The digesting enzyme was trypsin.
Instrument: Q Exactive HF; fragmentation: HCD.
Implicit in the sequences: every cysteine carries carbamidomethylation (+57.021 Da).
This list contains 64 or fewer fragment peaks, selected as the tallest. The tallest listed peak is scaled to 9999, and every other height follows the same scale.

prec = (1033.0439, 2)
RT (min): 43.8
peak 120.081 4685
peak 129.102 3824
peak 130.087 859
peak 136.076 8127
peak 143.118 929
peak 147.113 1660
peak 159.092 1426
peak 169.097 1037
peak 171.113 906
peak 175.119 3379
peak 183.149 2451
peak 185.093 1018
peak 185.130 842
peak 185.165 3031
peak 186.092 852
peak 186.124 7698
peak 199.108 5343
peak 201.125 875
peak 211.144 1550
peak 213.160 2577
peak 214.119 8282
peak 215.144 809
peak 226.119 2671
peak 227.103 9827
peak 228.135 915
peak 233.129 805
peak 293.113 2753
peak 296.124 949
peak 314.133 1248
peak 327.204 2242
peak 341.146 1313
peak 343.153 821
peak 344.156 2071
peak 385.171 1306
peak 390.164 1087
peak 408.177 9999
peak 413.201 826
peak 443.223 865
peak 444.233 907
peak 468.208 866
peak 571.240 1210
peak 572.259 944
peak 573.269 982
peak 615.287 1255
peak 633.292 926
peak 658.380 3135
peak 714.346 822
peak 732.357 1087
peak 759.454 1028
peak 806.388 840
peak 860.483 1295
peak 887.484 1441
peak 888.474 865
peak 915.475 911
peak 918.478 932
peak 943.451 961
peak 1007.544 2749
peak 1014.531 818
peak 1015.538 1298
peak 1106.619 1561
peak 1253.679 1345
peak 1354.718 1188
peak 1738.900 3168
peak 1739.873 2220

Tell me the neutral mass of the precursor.
Applying (m/z − 1.00728) × 2 yields 2064.073 Da.

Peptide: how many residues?
The peptide is 19 residues long.

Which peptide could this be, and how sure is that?
1) NVIPSEATFVFTTPLSDVK, confident, 99%

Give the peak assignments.
214.119: b2, 186.124: a2, 120.081: Imm-F, 129.102: y1-18, 1738.900: y16, 658.380: y6, 1007.544: y9, 327.204: b3, 147.113: y1, 1106.619: y10, 1253.679: y11, 385.171: int PSEA, 860.483: y8, 314.133: int PSE, 1354.718: y12, 296.124: int PSE-18, 633.292: int PSEATF, 130.087: y1-17

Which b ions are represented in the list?
b2 and b3.

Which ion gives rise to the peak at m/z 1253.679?
The peak at m/z 1253.679 comes from y11, that is, the last 11 residues (FVFTTPLSDVK), charge 1+.

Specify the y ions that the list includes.
y1, y6, y8, y9, y10, y11, y12 and y16.

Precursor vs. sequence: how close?
Against the calculated m/z of 1033.0462, the error is -2.3 ppm.